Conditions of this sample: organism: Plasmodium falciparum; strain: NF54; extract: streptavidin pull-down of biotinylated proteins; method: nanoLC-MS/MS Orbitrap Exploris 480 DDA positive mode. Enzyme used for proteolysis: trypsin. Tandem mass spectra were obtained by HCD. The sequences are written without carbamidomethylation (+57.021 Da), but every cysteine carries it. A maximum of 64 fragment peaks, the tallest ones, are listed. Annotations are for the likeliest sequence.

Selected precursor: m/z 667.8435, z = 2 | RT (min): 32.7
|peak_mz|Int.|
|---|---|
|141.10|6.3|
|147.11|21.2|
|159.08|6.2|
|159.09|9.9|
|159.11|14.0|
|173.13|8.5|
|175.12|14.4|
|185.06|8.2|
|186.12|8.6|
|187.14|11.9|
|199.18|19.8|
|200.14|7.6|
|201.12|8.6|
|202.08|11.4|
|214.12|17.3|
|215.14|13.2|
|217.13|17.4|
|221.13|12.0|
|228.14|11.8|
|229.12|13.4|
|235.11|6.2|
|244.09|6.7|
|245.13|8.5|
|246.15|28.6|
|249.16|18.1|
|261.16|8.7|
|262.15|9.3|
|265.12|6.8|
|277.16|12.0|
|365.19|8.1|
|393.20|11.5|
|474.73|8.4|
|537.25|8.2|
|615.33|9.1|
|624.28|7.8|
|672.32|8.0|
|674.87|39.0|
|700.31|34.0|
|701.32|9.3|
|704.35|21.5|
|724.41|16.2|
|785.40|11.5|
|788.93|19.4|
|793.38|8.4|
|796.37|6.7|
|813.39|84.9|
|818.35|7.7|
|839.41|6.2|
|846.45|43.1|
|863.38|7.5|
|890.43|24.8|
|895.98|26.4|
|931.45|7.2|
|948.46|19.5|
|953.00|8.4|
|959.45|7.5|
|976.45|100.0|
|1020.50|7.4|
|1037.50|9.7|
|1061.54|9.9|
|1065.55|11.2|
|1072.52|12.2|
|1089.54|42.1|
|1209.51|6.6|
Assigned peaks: 246.15 (y2 +IN); 228.14 (b2 +NI); 365.19 (b3 +H); 537.25 (b5 +GD); 700.31 (b6 +Y); 813.39 (b7 +I); 976.45 (b8 +Y); 1089.54 (b9 +L); 229.12 (y2-NH3); 796.37 (b7-NH3); 1072.52 (b9-NH3); 200.14 (a2); 672.32 (a6); 785.40 (a7); 948.46 (a8); 1061.54 (a9)
Possible identities:
1. NIHGDYIYLIN (prob. 0.99)
Chemical formula: C62H91N15O18
Calculated monoisotopic mass: 1333.6667 Da
Mass error: +4.3 ppm
Cleavages seen: 7 of 10
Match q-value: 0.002
Neutral mass: 1333.672 Da
Peptide ends: one end was not made by the enzyme